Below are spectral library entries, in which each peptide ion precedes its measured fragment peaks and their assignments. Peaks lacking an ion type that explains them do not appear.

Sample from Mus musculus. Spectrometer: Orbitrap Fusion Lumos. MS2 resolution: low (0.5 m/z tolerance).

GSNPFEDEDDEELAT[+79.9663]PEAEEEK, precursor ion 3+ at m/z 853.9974
129.1 20 y1-H2O
130.1 22 y1-NH3 or b3++
147.1 25 y1
231.1 15 a3
241.1 16 b3-H2O
258.2 22 y2-H2O
259.1 24 b3
276.2 24 y2
356.1 13 b4
374.2 37 b7++
405.2 19 y3
416.4 28 y7++
493.4 20 y9-H3PO4++
534.4 15 y4
604.3 12 a6
605.3 62 y5
606.3 14 y5 iso1
618.2 16 b11++
716.3 14 y6-H2O
734.3 29 y6
831.4 100 y7
832.5 38 y7 iso1
985.5 56 y9-H3PO4
986.6 26 y9-H3PO4 iso1
1106.4 18 b10
1235.6 12 b11
Chance of being right: 99%